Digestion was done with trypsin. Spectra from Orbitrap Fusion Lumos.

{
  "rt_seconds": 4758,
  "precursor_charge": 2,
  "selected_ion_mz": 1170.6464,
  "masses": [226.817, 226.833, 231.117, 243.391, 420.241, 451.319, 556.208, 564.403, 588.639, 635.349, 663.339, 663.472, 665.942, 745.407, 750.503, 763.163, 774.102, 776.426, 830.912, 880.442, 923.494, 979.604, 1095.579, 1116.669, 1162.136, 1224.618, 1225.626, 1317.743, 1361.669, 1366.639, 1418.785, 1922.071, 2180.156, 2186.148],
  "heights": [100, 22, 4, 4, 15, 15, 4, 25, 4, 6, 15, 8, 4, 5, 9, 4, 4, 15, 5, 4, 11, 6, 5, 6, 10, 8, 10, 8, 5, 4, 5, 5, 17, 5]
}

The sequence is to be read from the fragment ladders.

Neutral mass 2339.278 Da (precursor m/z 1170.6464, 2+).

y series, C-terminal residue first, counted from water plus a proton (19.018):
y1 451.319: +432.301 = K(+304.21)
y2 564.403: +113.084 = L/I
y3 663.472: +99.069 = V
y4 750.503: +87.031 = S
y6 979.604: +229.101 = maybe Q + T; order not shown
y7 1116.669: +137.065 = H
MH+ exceeds the last y ion by 1223.62, corresponding to a stretch of undetermined residues

The b ladder begins at 1.007 (a proton) and is read from the N-terminus:
b1 420.241: +419.234 = D with the terminal +304.21
b3 663.339: +243.098 = maybe D + Q, or E + N, or G + W; order not shown
b4 776.426: +113.087 = L/I
b5 923.494: +147.068 = F
b7 1095.579: +172.085 = maybe A + T; order not shown
b8 1224.618: +129.039 = E
b9 1361.669: +137.051 = H

That gives (tmtpro)-D<gap 243.098>LF<gap 172.085>EH<gap 229.101>SVLK(tmtpro); these steps do not settle the rest. I and L are not distinguished.

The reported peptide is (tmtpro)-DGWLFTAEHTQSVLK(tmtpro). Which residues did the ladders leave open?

- GW: calculated 243.101, observed 243.098
- TA: calculated 172.085, observed 172.085
- TQ: calculated 229.106, observed 229.101
Whole peptide: calculated 2339.277 Da, measured 2339.278.

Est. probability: 99%
Marked peaks: 451.319 -> y1, 564.403 -> y2, 663.472 -> y3, 750.503 -> y4, 979.604 -> y6, 1116.669 -> y7, 420.241 -> b1, 663.339 -> b3, 776.426 -> b4, 923.494 -> b5, 1095.579 -> b7, 1224.618 -> b8, 1361.669 -> b9, 635.349 -> a3, 1162.136 -> precursor-NH3++, 1225.626 -> b8 isotope